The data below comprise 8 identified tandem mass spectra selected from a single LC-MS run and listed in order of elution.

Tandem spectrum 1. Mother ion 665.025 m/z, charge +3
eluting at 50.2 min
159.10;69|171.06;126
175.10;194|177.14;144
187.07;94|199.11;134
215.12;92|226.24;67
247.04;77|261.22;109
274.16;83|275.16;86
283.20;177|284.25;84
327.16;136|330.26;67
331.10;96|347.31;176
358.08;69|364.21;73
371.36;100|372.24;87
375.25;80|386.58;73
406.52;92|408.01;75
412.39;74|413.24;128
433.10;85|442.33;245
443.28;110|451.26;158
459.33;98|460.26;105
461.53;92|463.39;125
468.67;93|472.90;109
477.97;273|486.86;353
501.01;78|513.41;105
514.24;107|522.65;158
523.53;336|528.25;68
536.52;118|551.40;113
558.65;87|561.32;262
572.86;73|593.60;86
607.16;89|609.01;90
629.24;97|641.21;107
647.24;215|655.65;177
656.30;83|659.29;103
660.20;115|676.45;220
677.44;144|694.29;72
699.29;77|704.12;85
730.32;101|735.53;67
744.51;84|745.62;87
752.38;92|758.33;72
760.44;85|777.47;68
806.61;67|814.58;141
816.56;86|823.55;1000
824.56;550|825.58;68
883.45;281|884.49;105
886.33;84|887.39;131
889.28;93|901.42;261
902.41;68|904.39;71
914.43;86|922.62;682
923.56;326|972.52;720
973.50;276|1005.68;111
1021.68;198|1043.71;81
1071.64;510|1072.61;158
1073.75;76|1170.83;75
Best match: ADLTRDAASAVVFDTLTVK, confident
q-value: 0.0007
Assigned peaks: 347.31 = y3, 460.26 = y4, 561.32 = y5, 676.45 = y6, 823.55 = y7, 412.39 = y7^2, 922.62 = y8, 1021.68 = y9, 187.07 = b2, 814.58 = b8, 408.01 = b8^2, 901.42 = b9, 451.26 = b9^2, 972.52 = b10, 486.86 = b10^2, 1071.64 = b11, 536.52 = b11^2, 1170.83 = b12, 330.26 = y3-NH3, 477.97 = b10-H2O^2, 159.10 = a2, 442.33 = y4-H2O or b9-H2O^2, 824.56 = y7 iso1, 902.41 = b9 iso1, 923.56 = y8 iso1, 973.50 = b10 iso1, 1072.61 = b11 iso1

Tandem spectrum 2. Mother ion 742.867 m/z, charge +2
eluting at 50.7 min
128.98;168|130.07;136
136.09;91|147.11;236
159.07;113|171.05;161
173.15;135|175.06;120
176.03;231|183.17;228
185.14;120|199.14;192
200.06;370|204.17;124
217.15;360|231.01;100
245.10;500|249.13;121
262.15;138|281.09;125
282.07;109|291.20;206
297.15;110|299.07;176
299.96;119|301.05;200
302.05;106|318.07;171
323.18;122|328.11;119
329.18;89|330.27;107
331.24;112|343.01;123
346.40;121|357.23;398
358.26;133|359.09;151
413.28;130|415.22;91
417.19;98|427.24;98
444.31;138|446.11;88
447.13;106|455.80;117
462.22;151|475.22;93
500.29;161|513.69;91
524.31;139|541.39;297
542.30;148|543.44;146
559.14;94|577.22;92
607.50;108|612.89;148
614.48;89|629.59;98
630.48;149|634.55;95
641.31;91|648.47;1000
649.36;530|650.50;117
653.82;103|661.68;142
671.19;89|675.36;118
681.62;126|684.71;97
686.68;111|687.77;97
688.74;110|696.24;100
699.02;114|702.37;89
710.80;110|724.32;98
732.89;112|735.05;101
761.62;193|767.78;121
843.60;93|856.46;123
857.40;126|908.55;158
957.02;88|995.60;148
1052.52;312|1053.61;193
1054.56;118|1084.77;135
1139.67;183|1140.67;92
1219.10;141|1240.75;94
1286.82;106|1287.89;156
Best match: N[Deamidated]ETSGSFIPFISGK, confident
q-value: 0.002
Assigned peaks: 147.11 = y1, 204.17 = y2, 291.20 = y3, 648.47 = y6, 761.62 = y7, 908.55 = y8, 995.60 = y9, 1052.52 = y10, 1139.67 = y11, 1240.75 = y12, 245.10 = b2, 577.22 = b6, 724.32 = b7, 328.11 = b3-H2O, 415.22 = b4-H2O, 559.14 = b6-H2O, 217.15 = a2, 318.07 = a3, 462.22 = a5, 649.36 = y6 iso1, 1053.61 = y10 iso1, 1140.67 = y11 iso1

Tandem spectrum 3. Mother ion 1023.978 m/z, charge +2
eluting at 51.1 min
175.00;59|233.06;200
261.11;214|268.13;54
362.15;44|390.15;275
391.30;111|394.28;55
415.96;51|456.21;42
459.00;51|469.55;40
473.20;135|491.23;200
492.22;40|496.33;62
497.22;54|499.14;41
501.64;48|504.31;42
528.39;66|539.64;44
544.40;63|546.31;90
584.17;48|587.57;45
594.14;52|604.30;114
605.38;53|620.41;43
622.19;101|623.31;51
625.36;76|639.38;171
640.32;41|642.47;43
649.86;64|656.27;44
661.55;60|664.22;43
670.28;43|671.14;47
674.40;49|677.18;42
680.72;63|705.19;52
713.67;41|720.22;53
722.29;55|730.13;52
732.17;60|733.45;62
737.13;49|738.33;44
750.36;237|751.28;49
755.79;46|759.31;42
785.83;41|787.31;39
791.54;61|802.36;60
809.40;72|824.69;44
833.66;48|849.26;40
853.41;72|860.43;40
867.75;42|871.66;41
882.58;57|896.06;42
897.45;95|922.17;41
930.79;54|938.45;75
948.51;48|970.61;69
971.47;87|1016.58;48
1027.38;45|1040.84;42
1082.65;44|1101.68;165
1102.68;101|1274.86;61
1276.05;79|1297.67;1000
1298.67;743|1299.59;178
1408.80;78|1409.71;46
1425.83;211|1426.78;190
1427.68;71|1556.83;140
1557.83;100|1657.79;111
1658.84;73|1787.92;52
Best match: PYETMQPVYEAIESYAR, confident
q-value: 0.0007
Assigned peaks: 175.00 = y1, 496.33 = y4, 625.36 = y5, 809.40 = y7, 938.45 = y8, 1101.68 = y9, 1297.67 = y11, 1425.83 = y12, 1556.83 = y13, 1657.79 = y14, 261.11 = b2, 390.15 = b3, 491.23 = b4, 622.19 = b5, 750.36 = b6, 473.20 = b4-H2O, 604.30 = b5-H2O, 733.45 = b6-NH3, 233.06 = a2, 362.15 = a3, 722.29 = a6, 492.22 = b4 iso1, 605.38 = b5-H2O iso1, 623.31 = b5 iso1, 751.28 = b6 iso1, 1102.68 = y9 iso1, 1298.67 = y11 iso1, 1426.78 = y12 iso1, 1557.83 = y13 iso1, 1658.84 = y14 iso1

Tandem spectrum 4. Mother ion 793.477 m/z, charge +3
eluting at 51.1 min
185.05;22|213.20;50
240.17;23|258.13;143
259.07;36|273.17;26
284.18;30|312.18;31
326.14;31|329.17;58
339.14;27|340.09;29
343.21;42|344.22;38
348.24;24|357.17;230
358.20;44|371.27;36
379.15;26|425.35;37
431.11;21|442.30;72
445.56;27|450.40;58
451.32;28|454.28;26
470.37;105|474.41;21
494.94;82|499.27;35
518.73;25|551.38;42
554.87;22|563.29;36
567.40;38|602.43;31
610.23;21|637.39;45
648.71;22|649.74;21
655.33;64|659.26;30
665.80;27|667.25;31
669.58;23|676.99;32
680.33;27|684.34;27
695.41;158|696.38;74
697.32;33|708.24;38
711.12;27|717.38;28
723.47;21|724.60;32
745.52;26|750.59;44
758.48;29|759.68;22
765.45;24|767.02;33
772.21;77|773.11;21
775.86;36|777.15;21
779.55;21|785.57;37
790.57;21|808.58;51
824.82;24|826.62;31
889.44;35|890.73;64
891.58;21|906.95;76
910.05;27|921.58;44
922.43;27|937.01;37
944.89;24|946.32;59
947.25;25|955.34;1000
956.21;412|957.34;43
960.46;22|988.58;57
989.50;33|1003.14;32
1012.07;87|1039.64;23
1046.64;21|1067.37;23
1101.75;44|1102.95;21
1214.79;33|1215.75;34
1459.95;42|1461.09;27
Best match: SGLVLPPAIAPTQLVIIPVSQHK, fairly confident
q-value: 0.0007
Assigned peaks: 284.18 = y2, 499.27 = y4, 695.41 = y6, 808.58 = y7, 921.58 = y8, 1459.95 = y13, 955.34 = y18^2, 1012.07 = y19^2, 258.13 = b3, 357.17 = b4, 470.37 = b5, 567.40 = b6, 240.17 = b3-H2O, 358.20 = b4 iso1, 696.38 = y6 iso1, 922.43 = y8 iso1, 1461.09 = y13 iso1

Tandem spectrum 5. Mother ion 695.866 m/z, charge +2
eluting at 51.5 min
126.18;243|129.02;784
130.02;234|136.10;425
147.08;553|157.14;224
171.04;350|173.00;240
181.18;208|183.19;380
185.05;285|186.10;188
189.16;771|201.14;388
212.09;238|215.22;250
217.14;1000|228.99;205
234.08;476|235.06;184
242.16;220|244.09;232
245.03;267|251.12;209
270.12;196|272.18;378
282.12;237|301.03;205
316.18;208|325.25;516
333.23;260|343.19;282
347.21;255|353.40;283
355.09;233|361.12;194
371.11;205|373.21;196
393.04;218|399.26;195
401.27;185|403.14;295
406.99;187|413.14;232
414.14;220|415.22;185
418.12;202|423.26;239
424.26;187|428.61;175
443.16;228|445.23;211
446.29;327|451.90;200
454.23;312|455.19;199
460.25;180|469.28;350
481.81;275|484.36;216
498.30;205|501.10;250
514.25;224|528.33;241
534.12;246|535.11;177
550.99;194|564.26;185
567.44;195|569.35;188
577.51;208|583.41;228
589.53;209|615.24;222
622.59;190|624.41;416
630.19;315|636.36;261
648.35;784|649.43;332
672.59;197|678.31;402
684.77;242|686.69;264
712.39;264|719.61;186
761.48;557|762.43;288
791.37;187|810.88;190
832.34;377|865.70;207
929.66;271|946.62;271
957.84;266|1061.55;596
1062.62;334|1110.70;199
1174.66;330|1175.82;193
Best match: SELN[Deamidated]NAIAMLVSK, confident
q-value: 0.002
Assigned peaks: 147.08 = y1, 234.08 = y2, 333.23 = y3, 446.29 = y4, 648.35 = y6, 761.48 = y7, 832.34 = y8, 946.62 = y9, 1061.55 = y10, 1174.66 = y11, 217.14 = b2, 445.23 = b4, 630.19 = b6, 129.02 = y1-H2O, 189.16 = a2, 649.43 = y6 iso1, 762.43 = y7 iso1, 1062.62 = y10 iso1, 1175.82 = y11 iso1

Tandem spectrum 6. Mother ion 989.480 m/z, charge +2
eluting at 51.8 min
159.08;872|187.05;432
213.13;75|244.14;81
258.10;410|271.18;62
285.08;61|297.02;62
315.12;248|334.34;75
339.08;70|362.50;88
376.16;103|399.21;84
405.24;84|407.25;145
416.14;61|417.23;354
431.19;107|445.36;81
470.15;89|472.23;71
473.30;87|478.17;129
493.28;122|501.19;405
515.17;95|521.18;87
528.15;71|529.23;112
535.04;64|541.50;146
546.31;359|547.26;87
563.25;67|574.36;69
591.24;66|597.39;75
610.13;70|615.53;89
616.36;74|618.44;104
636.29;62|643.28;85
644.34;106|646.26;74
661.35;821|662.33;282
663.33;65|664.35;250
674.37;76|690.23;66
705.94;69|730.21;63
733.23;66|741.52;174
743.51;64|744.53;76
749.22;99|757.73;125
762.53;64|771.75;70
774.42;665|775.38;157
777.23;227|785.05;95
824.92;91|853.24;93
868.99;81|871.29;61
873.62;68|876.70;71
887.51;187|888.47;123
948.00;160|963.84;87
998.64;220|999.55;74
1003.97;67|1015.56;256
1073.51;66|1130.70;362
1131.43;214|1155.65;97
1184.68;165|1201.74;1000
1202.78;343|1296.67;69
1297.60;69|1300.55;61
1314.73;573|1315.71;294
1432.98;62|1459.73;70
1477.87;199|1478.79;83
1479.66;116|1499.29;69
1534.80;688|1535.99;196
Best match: DAAWGYIADQILN[Deamidated]ENGVK, fairly confident
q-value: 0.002
Assigned peaks: 417.23 = y4, 546.31 = y5, 661.35 = y6, 774.42 = y7, 887.51 = y8, 1015.56 = y9, 1130.70 = y10, 1201.74 = y11, 1314.73 = y12, 1477.87 = y13, 1534.80 = y14, 187.05 = b2, 258.10 = b3, 501.19 = b5, 664.35 = b6, 777.23 = b7, 399.21 = y4-H2O, 529.23 = y5-NH3, 643.28 = y6-H2O, 644.34 = y6-NH3, 1184.68 = y11-NH3, 1296.67 = y12-H2O, 1297.60 = y12-NH3, 1459.73 = y13-H2O, 646.26 = b6-H2O, 1073.51 = b10-H2O, 1300.55 = b12-NH3, 416.14 = a4, 473.30 = a5, 636.29 = a6, 547.26 = y5 iso1, 662.33 = y6 iso1, 775.38 = y7 iso1, 888.47 = y8 iso1, 1202.78 = y11 iso1, 1315.71 = y12 iso1, 1478.79 = y13 iso1, 1535.99 = y14 iso1

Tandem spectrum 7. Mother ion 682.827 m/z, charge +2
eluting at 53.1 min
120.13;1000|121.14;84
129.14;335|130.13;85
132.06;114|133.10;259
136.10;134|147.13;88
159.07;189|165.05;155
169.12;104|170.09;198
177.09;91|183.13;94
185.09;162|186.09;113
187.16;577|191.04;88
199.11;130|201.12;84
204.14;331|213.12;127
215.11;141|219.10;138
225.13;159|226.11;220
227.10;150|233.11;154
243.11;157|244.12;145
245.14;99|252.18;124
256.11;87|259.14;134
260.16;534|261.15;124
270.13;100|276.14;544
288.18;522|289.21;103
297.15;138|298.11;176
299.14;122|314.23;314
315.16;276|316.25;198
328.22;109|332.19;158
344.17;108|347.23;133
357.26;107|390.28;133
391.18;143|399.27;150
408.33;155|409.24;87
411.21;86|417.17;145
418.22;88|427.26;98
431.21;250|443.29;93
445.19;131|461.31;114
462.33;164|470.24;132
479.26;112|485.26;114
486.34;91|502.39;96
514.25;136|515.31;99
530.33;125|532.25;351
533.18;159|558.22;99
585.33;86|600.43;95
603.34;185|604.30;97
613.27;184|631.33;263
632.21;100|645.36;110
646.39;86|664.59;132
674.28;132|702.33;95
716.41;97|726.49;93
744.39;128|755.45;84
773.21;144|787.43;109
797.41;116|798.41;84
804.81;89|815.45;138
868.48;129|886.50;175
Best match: TWEDVIAAFQNA, confident
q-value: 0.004
Assigned peaks: 204.14 = y2, 332.19 = y3, 479.26 = y4, 288.18 = b2, 417.17 = b3, 532.25 = b4, 631.33 = b5, 744.39 = b6, 815.45 = b7, 886.50 = b8, 187.16 = y2-NH3, 314.23 = y3-H2O, 270.13 = b2-H2O, 399.27 = b3-H2O, 514.25 = b4-H2O, 613.27 = b5-H2O, 797.41 = b7-H2O, 868.48 = b8-H2O, 260.16 = a2, 120.13 = imm. F, 159.07 = imm. W, 533.18 = b4 iso1, 632.21 = b5 iso1

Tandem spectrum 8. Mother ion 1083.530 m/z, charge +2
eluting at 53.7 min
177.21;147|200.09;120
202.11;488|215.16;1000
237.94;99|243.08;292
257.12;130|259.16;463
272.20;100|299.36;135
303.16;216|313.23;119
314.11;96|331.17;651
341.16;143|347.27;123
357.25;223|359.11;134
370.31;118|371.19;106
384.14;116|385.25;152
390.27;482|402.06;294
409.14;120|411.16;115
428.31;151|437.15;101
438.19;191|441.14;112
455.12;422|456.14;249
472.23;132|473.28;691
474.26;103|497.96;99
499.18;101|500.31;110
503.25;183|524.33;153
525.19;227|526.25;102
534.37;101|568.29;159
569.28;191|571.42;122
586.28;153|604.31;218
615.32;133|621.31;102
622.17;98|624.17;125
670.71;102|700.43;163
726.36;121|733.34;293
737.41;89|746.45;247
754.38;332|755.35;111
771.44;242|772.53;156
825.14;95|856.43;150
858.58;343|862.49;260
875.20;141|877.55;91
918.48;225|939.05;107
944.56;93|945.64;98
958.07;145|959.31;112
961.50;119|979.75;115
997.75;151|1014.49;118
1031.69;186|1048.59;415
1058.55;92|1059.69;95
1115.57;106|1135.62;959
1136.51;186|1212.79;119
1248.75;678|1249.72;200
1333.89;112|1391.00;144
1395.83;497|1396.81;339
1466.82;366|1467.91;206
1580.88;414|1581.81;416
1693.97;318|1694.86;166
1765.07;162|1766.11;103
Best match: NSEAALNAFISSVEETLKAGD, confident
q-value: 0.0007
Assigned peaks: 390.27 = y4, 503.25 = y5, 604.31 = y6, 733.34 = y7, 862.49 = y8, 961.50 = y9, 1048.59 = y10, 1135.62 = y11, 1248.75 = y12, 1395.83 = y13, 1466.82 = y14, 1580.88 = y15, 1693.97 = y16, 1765.07 = y17, 202.11 = b2, 331.17 = b3, 473.28 = b5, 586.28 = b6, 700.43 = b7, 771.44 = b8, 918.48 = b9, 944.56 = y9-NH3, 313.23 = b3-H2O, 384.14 = b4-H2O, 385.25 = b4-NH3, 569.28 = b6-NH3, 754.38 = b8-NH3, 1014.49 = b10-NH3, 303.16 = a3, 568.29 = b6-H2O or y11^2, 474.26 = b5 iso1, 755.35 = b8-NH3 iso1, 772.53 = b8 iso1, 1136.51 = y11 iso1, 1249.72 = y12 iso1, 1396.81 = y13 iso1, 1467.91 = y14 iso1, 1581.81 = y15 iso1, 1694.86 = y16 iso1, 1766.11 = y17 iso1

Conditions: Cell pellets lysed in SDS/DTT buffer at 60 °C, TCA/acetone precipitation, filter-aided sample preparation with Trypsin/LysC digestion; 2D-LC-MS/MS, label-free, on an Orbitrap instrument. Sample conditions: organism: Ruminiclostridium cellulolyticum + Desulfovibrio vulgaris + Methanospirillum hungatei + Methanosaeta concilii; strain: H10 + Hildenborough + JF-1 + GP6; material: cells (quad-culture cell pellet); medium: modified VM medium with 10 g/L cellulose. The digestion used trypsin. The instrument in this experiment was LTQ Orbitrap Elite; ions were fragmented by HCD. MS2 resolution: low (0.5 m/z tolerance).